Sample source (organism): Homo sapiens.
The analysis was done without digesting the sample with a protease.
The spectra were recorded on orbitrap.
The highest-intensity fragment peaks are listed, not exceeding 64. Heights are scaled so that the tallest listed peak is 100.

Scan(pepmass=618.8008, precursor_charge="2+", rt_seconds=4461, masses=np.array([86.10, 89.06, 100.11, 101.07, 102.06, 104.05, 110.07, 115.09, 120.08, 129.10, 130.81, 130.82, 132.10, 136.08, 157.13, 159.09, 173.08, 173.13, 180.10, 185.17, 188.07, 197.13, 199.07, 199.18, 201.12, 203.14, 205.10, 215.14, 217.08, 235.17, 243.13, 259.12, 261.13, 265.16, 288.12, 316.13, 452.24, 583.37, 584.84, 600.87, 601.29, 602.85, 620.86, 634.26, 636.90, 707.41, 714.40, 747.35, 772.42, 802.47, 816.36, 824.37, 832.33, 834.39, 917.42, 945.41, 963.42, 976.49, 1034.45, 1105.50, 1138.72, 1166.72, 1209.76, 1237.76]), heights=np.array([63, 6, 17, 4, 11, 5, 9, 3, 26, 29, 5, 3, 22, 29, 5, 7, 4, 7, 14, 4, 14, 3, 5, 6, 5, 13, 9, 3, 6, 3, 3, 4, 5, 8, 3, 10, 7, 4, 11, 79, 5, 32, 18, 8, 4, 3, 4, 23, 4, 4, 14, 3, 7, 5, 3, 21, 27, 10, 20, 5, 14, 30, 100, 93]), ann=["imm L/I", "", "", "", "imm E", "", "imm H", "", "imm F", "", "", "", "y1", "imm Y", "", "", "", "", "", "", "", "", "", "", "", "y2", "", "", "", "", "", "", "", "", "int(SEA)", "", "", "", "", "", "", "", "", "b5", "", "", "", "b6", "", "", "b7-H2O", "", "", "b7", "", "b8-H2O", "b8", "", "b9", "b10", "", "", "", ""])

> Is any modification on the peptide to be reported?
None to report.

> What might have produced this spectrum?
YHADFLSEAAL
Probability correct: 0.99

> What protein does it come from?
Oxysterol-binding protein-related protein 8 (OSBPL8, Q9BZF1), residues 444 to 454.

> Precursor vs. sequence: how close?
Error in ppm: +3.9 (calculated m/z 618.7984).

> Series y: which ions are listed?
y1 and y2.

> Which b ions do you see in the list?
b5, b6, b7, b8, b9 and b10.